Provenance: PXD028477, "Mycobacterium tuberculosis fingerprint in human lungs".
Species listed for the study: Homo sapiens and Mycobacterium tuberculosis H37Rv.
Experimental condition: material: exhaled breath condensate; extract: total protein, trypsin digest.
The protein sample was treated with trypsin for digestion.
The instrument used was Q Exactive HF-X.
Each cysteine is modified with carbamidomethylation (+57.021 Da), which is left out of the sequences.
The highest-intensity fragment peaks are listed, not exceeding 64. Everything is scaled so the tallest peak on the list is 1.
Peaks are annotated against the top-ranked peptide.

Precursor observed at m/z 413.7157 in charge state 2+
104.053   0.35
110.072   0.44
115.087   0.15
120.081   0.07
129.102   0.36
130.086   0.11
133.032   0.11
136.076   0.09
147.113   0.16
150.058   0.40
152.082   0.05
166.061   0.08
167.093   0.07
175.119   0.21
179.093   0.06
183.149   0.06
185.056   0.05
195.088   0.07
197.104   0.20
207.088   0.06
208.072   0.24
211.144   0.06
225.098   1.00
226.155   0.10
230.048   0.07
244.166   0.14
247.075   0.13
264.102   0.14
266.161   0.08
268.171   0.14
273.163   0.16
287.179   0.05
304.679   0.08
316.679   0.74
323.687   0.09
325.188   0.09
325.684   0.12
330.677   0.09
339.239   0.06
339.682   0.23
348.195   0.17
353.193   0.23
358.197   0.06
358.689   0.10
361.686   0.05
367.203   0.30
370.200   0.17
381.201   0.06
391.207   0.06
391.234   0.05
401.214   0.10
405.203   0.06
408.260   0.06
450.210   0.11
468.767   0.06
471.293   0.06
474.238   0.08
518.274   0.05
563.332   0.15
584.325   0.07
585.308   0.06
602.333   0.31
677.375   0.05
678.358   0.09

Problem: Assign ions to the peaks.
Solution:
* 150.058 = y1 +M
* 264.102 = y2 +N
* 474.238 = y4 +PL
* 602.333 = y5 +K
* 370.200 = y6++ +H
* 225.098 = b2 +SH
* 353.193 = b3 +K
* 563.332 = b5 +PL
* 677.375 = b6 +N
* 247.075 = y2-NH3
* 585.308 = y5-NH3
* 361.686 = y6-NH3++
* 207.088 = b2-H2O
* 273.163 = b5-H2O++
* 330.677 = b6-NH3++
* 197.104 = a2
* 405.203 = prec-NH3++
* 183.149 = internal-PL-CO
* 211.144 = internal-PL
* 226.155 = internal-KP
* 266.161 = internal-HK
* 325.188 = internal-PLN
* 339.239 = internal-KPL
* 104.053 = M immonium
* 110.072 = H immonium

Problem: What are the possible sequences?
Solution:
- SHKPLNM - very likely

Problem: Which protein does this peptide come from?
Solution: Complement C4-A (C4A, P0C0L4, Homo sapiens), residues 615 to 621 (shared; other genes: 1).